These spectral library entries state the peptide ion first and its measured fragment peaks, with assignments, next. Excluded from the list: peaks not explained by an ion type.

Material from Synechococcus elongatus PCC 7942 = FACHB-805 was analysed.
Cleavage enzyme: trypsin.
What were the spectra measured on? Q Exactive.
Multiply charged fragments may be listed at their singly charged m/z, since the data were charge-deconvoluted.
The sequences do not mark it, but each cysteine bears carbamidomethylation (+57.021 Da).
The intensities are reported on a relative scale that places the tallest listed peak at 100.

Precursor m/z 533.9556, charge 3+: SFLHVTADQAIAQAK
[
110.072  47% = immonium H
120.081  100% = immonium F
129.102  83% = y1-H2O
130.086  25% = y1-NH3
147.113  45% = y1
207.113  74% = a2
218.150  64% = y2
235.108  16% = b2
313.187  26% = internal-QAI
328.198  32% = y3-H2O
329.183  29% = y3-NH3
346.210  34% = y3
417.245  87% = y4
485.251  30% = b4
530.329  65% = y5
584.318  42% = b5
601.365  45% = y6
]
Chance of being right: 0.99